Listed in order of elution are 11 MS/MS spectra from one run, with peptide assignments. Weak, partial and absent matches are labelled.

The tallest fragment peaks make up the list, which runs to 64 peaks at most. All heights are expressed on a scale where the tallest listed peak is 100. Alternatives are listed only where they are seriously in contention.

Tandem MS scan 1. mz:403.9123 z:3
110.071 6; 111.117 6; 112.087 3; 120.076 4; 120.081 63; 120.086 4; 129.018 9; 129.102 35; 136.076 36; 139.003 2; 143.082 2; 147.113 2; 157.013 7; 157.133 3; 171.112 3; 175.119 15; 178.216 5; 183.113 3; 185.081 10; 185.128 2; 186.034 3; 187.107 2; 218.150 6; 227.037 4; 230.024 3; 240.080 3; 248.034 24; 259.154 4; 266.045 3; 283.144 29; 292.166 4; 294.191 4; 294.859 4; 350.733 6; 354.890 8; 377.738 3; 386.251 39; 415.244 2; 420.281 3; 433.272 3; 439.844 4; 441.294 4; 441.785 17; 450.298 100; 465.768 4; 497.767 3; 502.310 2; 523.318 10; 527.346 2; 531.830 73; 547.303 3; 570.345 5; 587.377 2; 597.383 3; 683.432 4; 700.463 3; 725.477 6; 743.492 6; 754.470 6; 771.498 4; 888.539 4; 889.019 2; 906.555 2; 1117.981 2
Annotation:
- y1, 175.119
- y4, 587.377
- y4++, 294.191
- y5, 700.463
- y5++, 350.733
- y6, 771.498
- y6++, 386.251
- y7++, 450.298
- y8++, 531.830
- y8+++, 354.890
- y4-NH3, 570.345
- y5-NH3, 683.432
- y6-NH3, 754.470
- y6-NH3++, 377.738
- y7-NH3++, 441.785
- y8-NH3++, 523.318
- a2, 283.144
- AI-CO internal, 157.133
- AI internal, 185.128
- YK internal, 292.166
- imm(R-NH3), 112.087
- imm(F), 120.081
- imm(Y), 136.076
ID: FYKAIQKRR
Probability: 0.99
PTMs: none
Formula: C56H92N18O12
Calculated mass: 1208.7142 Da
Share of listed intensity explained: 67%
From protein: Lanosterol 14-alpha demethylase (CYP51A1, Q16850)
Protein positions: 270-278
Organism: Homo sapiens
Observed mass: 1208.715 Da
Order not shown by the fragments: Q6-R8

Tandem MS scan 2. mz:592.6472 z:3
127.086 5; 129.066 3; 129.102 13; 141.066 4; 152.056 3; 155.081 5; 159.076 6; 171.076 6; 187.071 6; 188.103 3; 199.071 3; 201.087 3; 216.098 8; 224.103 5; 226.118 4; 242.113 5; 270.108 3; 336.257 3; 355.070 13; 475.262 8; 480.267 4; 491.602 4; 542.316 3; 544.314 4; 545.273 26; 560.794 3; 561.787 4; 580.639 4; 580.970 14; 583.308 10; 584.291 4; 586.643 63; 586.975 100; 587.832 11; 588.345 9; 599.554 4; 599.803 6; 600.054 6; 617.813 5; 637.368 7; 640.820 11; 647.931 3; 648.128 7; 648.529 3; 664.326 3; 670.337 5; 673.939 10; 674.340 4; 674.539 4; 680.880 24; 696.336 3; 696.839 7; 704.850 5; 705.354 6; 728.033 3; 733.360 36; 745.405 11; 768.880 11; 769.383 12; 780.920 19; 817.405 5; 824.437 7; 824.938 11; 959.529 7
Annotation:
- y5, 475.262
- y6, 588.345
- y10, 959.529
- y10++, 480.267
- y11++, 544.314
- y12++, 587.832
- y13++, 637.368
- y14++, 680.880
- y15++, 745.405
- y16++, 780.920
- y17++, 824.437
- b2, 216.098
- b8, 817.405
- b2-NH3, 199.071
- b3-NH3, 270.108
- a2, 188.103
- precursor-H2O+++, 586.643
- precursor-NH3+++, 586.975
- SA-H2O internal, 141.066
- SA internal, 159.076
- GE internal, 187.071
- AE internal, 201.087
- y17++ isotope, 824.938
ID: QSAESVSKGGEKLGRTAA
Probability: 0.99
PTMs: none
Formula: C72H126N24O28
Calculated mass: 1774.9173 Da
Share of listed intensity explained: 53%
From protein: Mitochondrial import inner membrane translocase subunit TIM44 (TIMM44, O43615)
Protein positions: 158-175
Organism: Homo sapiens
Observed mass: 1774.920 Da
Order not shown by the fragments: G9-K12, G14-A18

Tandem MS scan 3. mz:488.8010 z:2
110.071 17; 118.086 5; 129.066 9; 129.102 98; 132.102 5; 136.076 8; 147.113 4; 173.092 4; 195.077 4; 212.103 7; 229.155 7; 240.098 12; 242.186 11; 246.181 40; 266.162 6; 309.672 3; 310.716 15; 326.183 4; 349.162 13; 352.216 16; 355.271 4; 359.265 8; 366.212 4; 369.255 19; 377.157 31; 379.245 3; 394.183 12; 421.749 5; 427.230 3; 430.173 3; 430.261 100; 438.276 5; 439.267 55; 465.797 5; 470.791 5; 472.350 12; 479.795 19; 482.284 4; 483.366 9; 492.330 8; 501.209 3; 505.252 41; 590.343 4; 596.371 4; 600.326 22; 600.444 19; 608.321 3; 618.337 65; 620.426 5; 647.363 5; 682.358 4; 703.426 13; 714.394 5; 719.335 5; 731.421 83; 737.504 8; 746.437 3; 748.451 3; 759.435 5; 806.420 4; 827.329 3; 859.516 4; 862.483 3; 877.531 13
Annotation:
- y1, 118.086
- y2, 246.181
- y3, 359.265
- y4, 472.350
- y5, 600.444
- y6, 737.504
- y6++, 369.255
- b2, 240.098
- b3, 377.157
- b4, 505.252
- b5, 618.337
- b5++, 309.672
- b6, 731.421
- b6++, 366.212
- b7, 859.516
- b7++, 430.261
- y2-NH3, 229.155
- b5-H2O, 600.326
- b6-NH3, 714.394
- b7-NH3++, 421.749
- a2, 212.103
- a3, 349.162
- a5, 590.343
- a6, 703.426
- precursor-H2O++, 479.795
- KL internal, 242.186
- HK internal, 266.162
- KLL internal, 355.271
- HKL internal, 379.245
- KLLK internal, 483.366
- HKLL internal, 492.330
- imm(H), 110.071
ID: [-17.0265]-QQHKLLKV
Probability: 0.99
PTMs: cyclisation to pyroglutamate on the N-terminus
Formula: C45H77N13O11
Calculated mass: 975.5866 Da
Share of listed intensity explained: 65%
Observed mass: 975.587 Da
Order not shown by the fragments: Q1-Q2

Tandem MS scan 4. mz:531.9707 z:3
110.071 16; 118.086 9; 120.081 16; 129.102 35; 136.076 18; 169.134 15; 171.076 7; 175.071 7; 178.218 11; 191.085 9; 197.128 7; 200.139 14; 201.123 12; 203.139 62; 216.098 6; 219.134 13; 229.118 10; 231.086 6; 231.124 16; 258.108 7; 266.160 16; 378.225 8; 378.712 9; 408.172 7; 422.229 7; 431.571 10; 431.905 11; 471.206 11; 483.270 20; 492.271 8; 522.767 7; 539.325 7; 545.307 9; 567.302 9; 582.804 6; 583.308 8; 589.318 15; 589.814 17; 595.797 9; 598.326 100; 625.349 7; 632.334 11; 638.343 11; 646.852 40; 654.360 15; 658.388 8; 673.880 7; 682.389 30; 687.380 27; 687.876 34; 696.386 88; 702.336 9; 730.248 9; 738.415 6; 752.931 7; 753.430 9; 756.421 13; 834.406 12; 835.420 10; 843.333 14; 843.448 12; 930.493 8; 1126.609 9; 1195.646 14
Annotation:
- y2, 203.139
- b2, 266.160
- b6, 654.360
- b11, 1195.646
- b11++, 598.326
- b12++, 646.852
- b13++, 696.386
- b14++, 752.931
- b11-H2O++, 589.318
- b11-NH3++, 589.814
- b12-NH3++, 638.343
- b13-H2O++, 687.380
- b13-NH3++, 687.876
- PV-CO internal, 169.134
- SS internal, 175.071
- PV internal, 197.128
- SL internal, 201.123
- imm(H), 110.071
- b14++ isotope, 753.430
ID: KHTSSLKVANEPVLA
Probability: 0.90
PTMs: none
Formula: C70H120N20O22
Calculated mass: 1592.8886 Da
Share of listed intensity explained: 51%
From protein: Delta-1-pyrroline-5-carboxylate dehydrogenase, mitochondrial (ALDH4A1, P30038)
Protein positions: 25-39
Organism: Homo sapiens
Observed mass: 1592.890 Da
Order not shown by the fragments: K1-H2, T3-L6, K7-E11

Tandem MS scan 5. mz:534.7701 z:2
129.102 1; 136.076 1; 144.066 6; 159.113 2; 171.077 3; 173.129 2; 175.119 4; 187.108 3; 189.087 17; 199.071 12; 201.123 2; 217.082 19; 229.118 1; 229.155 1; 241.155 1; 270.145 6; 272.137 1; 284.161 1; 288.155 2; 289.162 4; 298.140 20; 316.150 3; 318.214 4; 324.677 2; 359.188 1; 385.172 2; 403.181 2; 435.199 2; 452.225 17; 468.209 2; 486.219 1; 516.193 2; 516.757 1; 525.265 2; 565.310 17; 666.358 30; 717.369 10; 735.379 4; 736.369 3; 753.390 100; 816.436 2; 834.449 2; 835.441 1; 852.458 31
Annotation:
- y1, 175.119
- y2, 289.162
- y3, 452.225
- y4, 565.310
- y5, 666.358
- y6, 753.390
- y7, 852.458
- b2, 217.082
- b3, 316.150
- b4, 403.181
- y2-NH3, 272.137
- y3-NH3, 435.199
- y5-H2O++, 324.677
- y6-H2O, 735.379
- y6-NH3, 736.369
- y7-H2O, 834.449
- b2-H2O, 199.071
- b3-H2O, 298.140
- b4-H2O, 385.172
- b5-H2O, 486.219
- a2, 189.087
- a3, 288.155
- VS-CO internal, 159.113
- TV-CO internal, 173.129
- VS internal, 187.108
- TV internal, 201.123
- imm(Y), 136.076
ID: DTVSTLYNR
Probability: 0.99
PTMs: none
Formula: C45H73N13O17
Calculated mass: 1067.5247 Da
Share of listed intensity explained: 86%
From protein: Cytosolic 10-formyltetrahydrofolate dehydrogenase (ALDH1L1, O75891)
Protein positions: 158-166
Organism: Homo sapiens
Observed mass: 1067.526 Da
Order not shown by the fragments: D1-T2

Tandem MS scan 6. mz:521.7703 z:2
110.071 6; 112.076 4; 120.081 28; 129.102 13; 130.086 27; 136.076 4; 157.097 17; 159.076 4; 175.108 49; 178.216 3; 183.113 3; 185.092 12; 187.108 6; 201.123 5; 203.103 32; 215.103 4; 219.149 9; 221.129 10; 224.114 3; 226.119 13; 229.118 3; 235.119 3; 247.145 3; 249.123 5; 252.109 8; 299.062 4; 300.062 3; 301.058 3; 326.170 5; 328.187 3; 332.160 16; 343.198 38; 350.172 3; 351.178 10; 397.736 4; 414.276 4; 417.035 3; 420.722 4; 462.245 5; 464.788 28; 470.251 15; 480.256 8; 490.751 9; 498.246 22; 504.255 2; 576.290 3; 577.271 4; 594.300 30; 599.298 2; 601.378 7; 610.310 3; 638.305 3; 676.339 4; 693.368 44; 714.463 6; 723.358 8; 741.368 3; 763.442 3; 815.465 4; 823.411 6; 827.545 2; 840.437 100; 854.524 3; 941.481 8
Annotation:
- y3, 343.198
- y4, 480.256
- y5, 594.300
- y6, 693.368
- y7, 840.437
- y7++, 420.722
- y8, 941.481
- b2, 203.103
- b3, 350.172
- y2-NH3, 229.118
- y3-NH3, 326.170
- y5-NH3, 577.271
- y6-NH3, 676.339
- y7-NH3, 823.411
- y8-H2O++, 462.245
- b2-H2O, 185.092
- b3-H2O, 332.160
- a2, 175.108
- FV-CO internal, 219.149
- TF-CO internal, 221.129
- NH-CO internal, 224.114
- PQ internal, 226.119
- HP internal, 235.119
- FV internal, 247.145
- TF internal, 249.123
- NH internal, 252.109
- VNH internal, 351.178
- FVNH internal, 498.246
- imm(H), 110.071
- imm(F), 120.081
ID: TTFVNHPQV
Probability: 0.99
PTMs: none
Formula: C47H71N13O14
Calculated mass: 1041.5243 Da
Share of listed intensity explained: 70%
Observed mass: 1041.526 Da
Order not shown by the fragments: P7-V9

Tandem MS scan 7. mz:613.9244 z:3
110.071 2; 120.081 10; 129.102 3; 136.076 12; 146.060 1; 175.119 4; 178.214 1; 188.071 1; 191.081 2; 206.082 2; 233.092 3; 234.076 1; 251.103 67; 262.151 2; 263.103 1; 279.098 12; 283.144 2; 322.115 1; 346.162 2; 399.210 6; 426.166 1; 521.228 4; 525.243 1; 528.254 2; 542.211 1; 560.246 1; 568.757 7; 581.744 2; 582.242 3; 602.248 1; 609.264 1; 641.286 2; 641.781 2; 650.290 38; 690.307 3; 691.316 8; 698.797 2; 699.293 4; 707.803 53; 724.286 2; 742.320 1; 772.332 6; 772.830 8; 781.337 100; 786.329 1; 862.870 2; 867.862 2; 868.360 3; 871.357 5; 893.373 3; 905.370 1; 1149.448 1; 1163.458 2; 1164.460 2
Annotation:
- y1, 175.119
- y2, 262.151
- y3, 399.210
- y4, 528.254
- y5, 691.316
- y5++, 346.162
- y7, 893.373
- y8++, 525.243
- y9++, 568.757
- y10++, 650.290
- y11++, 707.803
- y12++, 781.337
- y12+++, 521.228
- y13++, 862.870
- b2, 279.098
- b3, 426.166
- b9, 1149.448
- y9-NH3++, 560.246
- y10-H2O++, 641.286
- y10-NH3++, 641.781
- y11-H2O++, 698.797
- y11-NH3++, 699.293
- y12-H2O++, 772.332
- y12-NH3++, 772.830
- a2, 251.103
- FD internal, 263.103
- imm(H), 110.071
- imm(F), 120.081
- imm(Y), 136.076
ID: DYFDYSRSDYEHSR
Probability: 0.99
PTMs: none
Formula: C80H106N22O29
Calculated mass: 1838.7496 Da
Share of listed intensity explained: 88%
From protein: Pre-mRNA-splicing factor CWC22 homolog (CWC22, Q9HCG8)
Protein positions: 44-57
Organism: Homo sapiens
Observed mass: 1838.751 Da
Order not shown by the fragments: S8-D9

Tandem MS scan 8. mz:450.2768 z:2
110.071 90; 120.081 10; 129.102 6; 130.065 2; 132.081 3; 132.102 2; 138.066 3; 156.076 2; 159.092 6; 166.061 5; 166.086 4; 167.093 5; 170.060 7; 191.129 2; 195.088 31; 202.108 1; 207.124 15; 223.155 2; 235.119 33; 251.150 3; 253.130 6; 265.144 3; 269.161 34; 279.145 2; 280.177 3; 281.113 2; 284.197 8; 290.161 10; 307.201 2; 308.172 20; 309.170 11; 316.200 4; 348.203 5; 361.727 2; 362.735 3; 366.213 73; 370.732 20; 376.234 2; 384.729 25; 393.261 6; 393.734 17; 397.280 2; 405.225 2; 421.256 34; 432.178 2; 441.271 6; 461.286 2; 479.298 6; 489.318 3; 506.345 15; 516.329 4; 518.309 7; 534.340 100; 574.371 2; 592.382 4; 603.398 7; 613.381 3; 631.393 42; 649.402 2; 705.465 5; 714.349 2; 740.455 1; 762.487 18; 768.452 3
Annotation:
- y1, 132.102
- y2, 269.161
- y3, 366.213
- y4, 479.298
- y5, 592.382
- y6, 705.465
- y7, 762.487
- b2, 195.088
- b3, 308.172
- b4, 421.256
- b5, 534.340
- b6, 631.393
- b6++, 316.200
- b7, 768.452
- b7++, 384.729
- y2-H2O, 251.150
- y3-H2O, 348.203
- y4-H2O, 461.286
- b3-H2O, 290.161
- b5-H2O, 516.329
- b6-H2O, 613.381
- a2, 167.093
- a3, 280.177
- a4, 393.261
- a5, 506.345
- a6, 603.398
- a7, 740.455
- precursor-H2O++, 441.271
- PH-CO internal, 207.124
- PH internal, 235.119
- GLL internal, 284.197
- GLLL internal, 397.280
- imm(H), 110.071
ID: HGLLLPHI
Probability: 0.99
PTMs: none
Formula: C43H70N12O9
Calculated mass: 898.5389 Da
Share of listed intensity explained: 81%
From protein: Myotubularin-related protein 12 (MTMR12, Q9C0I1)
Protein positions: 624-631
Organism: Homo sapiens
Observed mass: 898.539 Da
Order not shown by the fragments: none

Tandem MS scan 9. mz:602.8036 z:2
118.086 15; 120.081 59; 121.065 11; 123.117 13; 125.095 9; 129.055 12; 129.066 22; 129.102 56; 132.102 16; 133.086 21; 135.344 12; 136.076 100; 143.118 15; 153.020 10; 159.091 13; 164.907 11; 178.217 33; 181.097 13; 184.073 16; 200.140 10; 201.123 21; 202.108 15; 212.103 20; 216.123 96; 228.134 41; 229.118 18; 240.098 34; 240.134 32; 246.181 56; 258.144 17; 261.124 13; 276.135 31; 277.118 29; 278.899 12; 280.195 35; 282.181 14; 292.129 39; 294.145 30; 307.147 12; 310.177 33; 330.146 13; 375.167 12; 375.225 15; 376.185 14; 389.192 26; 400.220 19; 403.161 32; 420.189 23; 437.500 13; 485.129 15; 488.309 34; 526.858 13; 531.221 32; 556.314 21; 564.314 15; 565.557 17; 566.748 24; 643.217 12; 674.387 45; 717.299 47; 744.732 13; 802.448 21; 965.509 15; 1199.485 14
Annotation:
- y1, 118.086
- y2, 246.181
- y3, 375.225
- y4, 488.309
- y5, 674.387
- y6, 802.448
- y7, 965.509
- b2, 240.098
- b3, 403.161
- b4, 531.221
- b5, 717.299
- a2, 212.103
- a3, 375.167
- QYQ internal, 420.189
- imm(Y), 136.076
- imm(W), 159.091
ID: [-17.0265]-QQYQWLEKV
Probability: 0.99
PTMs: cyclisation to pyroglutamate on the N-terminus
Formula: C57H81N13O16
Calculated mass: 1203.5924 Da
Share of listed intensity explained: 33%
From protein: Proteasome assembly chaperone 1 (PSMG1, O95456)
Protein positions: 145-153
Organism: Homo sapiens
Observed mass: 1203.593 Da
Order not shown by the fragments: Q1-Q2

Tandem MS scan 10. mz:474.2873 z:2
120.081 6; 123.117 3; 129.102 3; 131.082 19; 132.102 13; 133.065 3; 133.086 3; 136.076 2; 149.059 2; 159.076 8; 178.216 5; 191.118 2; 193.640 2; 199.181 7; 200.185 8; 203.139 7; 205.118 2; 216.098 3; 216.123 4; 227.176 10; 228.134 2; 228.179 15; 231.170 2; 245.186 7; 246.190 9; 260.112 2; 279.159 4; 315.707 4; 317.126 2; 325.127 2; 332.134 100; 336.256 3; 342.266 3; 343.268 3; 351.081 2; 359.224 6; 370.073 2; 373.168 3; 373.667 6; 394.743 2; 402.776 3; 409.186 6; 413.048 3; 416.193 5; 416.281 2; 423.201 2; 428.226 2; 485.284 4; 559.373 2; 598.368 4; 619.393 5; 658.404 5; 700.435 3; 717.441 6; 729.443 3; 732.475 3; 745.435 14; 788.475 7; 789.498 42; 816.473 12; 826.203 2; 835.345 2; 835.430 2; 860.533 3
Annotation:
- y1, 132.102
- y2, 203.139
- y5, 619.393
- y6, 732.475
- y7, 789.498
- y8, 860.533
- b2, 159.076
- b3, 216.098
- b5, 485.284
- b6, 598.368
- b7, 745.435
- b8, 816.473
- a2, 131.082
- a7, 717.441
- a8, 788.475
- imm(F), 120.081
ID: SAGLRLFAL
Probability: 0.99
PTMs: none
Formula: C44H74N12O11
Calculated mass: 946.5600 Da
Share of listed intensity explained: 36%
From protein: DNA-dependent protein kinase catalytic subunit (PRKDC, P78527)
Protein positions: 269-277
Organism: Homo sapiens
Observed mass: 946.560 Da
Order not shown by the fragments: none

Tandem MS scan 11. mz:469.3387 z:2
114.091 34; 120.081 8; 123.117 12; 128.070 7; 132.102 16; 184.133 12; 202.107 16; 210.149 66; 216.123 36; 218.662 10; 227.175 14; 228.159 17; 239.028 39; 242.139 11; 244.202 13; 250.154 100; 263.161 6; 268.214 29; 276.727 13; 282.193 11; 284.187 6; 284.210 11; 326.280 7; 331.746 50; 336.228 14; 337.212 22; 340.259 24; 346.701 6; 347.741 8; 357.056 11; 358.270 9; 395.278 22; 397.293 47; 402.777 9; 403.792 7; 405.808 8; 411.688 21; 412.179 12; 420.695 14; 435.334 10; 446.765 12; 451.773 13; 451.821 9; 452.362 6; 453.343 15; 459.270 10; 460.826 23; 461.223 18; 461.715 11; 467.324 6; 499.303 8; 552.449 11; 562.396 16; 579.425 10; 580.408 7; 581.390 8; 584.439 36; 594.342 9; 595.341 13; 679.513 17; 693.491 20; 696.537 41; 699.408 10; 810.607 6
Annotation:
- y1, 132.102
- y3, 358.270
- b5, 580.408
- b6, 693.491
- b5-H2O, 562.396
- a1, 114.091
- a2, 227.175
- a3, 340.259
- precursor-NH3++, 460.826
ID: [+42.0106]-VLLLVILI
Probability: 0.15
Could also be: [+42.0106]-VLLLVLIL 0.15; [+42.0106]-VIILVIIL 0.15; [+42.0106]-VLLLVILL 0.15
I/L variants: identical fragment masses.
Observed mass: 936.663 Da

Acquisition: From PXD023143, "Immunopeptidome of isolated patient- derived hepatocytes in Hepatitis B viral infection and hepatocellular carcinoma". This sample is of Homo sapiens origin. Protease digestion: not performed. Instrument and fragmentation method: Orbitrap Fusion Lumos, HCD.